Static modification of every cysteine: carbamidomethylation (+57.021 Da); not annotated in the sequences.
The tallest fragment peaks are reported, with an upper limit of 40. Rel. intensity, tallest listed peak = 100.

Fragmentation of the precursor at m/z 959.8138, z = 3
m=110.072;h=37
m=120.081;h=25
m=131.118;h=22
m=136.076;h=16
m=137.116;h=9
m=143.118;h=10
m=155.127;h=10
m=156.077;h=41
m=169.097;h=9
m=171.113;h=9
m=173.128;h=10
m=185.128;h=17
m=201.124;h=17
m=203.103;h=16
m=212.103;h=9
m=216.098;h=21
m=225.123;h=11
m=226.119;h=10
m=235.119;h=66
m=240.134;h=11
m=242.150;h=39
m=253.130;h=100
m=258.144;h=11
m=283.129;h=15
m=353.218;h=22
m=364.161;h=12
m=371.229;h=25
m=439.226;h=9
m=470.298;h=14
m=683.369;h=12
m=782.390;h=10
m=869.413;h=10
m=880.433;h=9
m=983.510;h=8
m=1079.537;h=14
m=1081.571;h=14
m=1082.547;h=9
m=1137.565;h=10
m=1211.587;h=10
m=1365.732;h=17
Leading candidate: LQSQM(ox)SGQQLVEQSHVVLSTLWEPH [probable]
Modified residues: oxidation on M5; Formula: C125H197N35O41S; Precursor error: +2.4 ppm; Bonds covered: 7 of 24; Residues the ladder does not order: L1-Q2, S3-M5, S6-V16, V17-L18, T20-E23
Peaks accounted for:
110.07 → immonium H
156.08 → y1
225.12 → b2-NH3
235.12 → y2-H2O
242.15 → b2
253.13 → y2
364.16 → y3-H2O
439.23 → b4-H2O
782.39 → y6
869.41 → y7
1081.57 → y9
1137.57 → y20++

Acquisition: The material is from Homo sapiens. Sample details: material: formalin-fixed paraffin-embedded tumor tissue; clinical group: diffuse large B-cell lymphoma; mixed: patient tumor and super-SILAC cell line standard; extract: tryptic peptides, strong anion exchange fractionation. Fragmentation = HCD.